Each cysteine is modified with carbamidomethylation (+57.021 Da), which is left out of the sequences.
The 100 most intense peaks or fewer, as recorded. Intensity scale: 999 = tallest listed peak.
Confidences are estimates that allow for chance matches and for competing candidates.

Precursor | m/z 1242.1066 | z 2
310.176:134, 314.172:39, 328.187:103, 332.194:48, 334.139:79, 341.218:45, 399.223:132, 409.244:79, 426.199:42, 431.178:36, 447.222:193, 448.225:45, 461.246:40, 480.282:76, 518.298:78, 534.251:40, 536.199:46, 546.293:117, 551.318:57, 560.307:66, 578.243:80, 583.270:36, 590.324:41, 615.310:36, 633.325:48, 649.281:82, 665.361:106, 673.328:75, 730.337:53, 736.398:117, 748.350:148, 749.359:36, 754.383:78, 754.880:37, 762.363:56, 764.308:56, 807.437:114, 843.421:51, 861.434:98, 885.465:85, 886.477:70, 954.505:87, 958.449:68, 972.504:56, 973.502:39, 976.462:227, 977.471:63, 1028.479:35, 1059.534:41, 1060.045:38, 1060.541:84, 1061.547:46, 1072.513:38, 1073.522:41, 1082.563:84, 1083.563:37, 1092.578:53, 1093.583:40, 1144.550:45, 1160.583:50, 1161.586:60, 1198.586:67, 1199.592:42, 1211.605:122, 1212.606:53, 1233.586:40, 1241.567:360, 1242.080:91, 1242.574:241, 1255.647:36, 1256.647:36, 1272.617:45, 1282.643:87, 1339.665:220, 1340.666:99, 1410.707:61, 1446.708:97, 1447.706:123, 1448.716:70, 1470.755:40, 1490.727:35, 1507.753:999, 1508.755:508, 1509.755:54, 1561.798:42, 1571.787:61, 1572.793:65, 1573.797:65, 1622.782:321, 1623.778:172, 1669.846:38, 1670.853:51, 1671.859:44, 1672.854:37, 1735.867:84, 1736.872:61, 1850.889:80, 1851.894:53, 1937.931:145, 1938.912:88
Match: LVDAFSDLDPAGAEQFAANAAVYK
How sure: very high
Other candidates: -
Formula: C112H167N27O37
Share of listed intensity explained: 62%
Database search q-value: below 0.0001
Measured neutral mass: 2482.199 Da
Annotation: y2 at 310.176, y3 at 409.244, y4 at 480.282, y5 at 551.318, y6 at 665.361, y7 at 736.398, y8 at 807.437, y9 at 954.505, y10 at 1082.563, y11 at 1211.605, y12 at 1282.643, y13 at 1339.665, y14 at 1410.707, y15 at 1507.753, y15²⁺ at 754.383, y16 at 1622.782, y17 at 1735.867, y18 at 1850.889, y19 at 1937.931, b3 at 328.187, b4 at 399.223, b5 at 546.293, b6 at 633.325, b7 at 748.350, b8 at 861.434, b9 at 976.462, b10 at 1073.522, b11 at 1144.550, b13 at 1272.617, y15-NH3 at 1490.727, b6-H2O at 615.310, b7-H2O at 730.337, b8-H2O at 843.421, b9-H2O at 958.449, a5 at 518.298, internal DAF at 334.139, internal PAGAE at 426.199, internal SDLD at 431.178, b7 isotope at 749.359, y15²⁺ isotope at 754.880, b9 isotope at 977.471, y10 isotope at 1083.563, y11 isotope at 1212.606, y13 isotope at 1340.666, y15 isotope at 1508.755, y15 2nd isotope at 1509.755, y16 isotope at 1623.778, y17 isotope at 1736.872, y18 isotope at 1851.894

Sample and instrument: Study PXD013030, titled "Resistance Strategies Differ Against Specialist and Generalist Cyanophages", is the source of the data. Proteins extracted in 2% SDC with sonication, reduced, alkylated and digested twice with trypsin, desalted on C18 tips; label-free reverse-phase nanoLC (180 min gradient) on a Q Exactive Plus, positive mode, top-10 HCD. The sample: organism: Synechococcus; treatment: cyanophage infection. Proteins were proteolysed with trypsin. Fragmentation technique: HCD.